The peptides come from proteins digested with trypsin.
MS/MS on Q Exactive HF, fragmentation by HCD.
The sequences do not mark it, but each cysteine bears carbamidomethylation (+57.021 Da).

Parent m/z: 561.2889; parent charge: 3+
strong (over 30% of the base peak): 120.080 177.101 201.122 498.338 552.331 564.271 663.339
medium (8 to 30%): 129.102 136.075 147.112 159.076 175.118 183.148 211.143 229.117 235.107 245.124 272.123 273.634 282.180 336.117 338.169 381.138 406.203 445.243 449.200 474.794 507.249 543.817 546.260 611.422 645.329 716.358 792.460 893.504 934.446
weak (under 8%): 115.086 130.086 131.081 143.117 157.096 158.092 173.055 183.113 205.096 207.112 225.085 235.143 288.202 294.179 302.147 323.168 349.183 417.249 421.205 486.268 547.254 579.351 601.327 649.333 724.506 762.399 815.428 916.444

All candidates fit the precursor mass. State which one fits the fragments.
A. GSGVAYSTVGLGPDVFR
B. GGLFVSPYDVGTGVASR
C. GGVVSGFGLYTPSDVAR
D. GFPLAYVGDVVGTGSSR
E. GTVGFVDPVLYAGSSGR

D, namely GFPLAYVGDVVGTGSSR.

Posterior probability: 0.99
Marked peaks: 564.271 y6; 120.080 immonium F; 177.101 a2; 663.339 y7; 175.118 y1; 406.203 y4; 183.148 int(PL-CO); 282.180 int(PLA); 211.143 int(PL); 546.260 y6-H2O; 136.075 immonium Y; 507.249 y5; 445.243 int(PLAY); 273.634 y6-H2O++; 129.102 int(VG-CO); 645.329 y7-H2O; 272.123 int(VGD); 245.124 y2-NH3; 235.107 int(AY); 159.076 int(GT); 934.446 y10; 158.092 y1-NH3; 205.096 b2; 323.168 y7-H2O++; 302.147 b3; 207.112 int(AY-CO); 762.399 y8; 486.268 b5; 649.333 b6; 157.096 int(VG); 131.081 int(GT-CO); 173.055 int(GD); 349.183 y3; 601.327 int(PLAYVG); 916.444 y10-H2O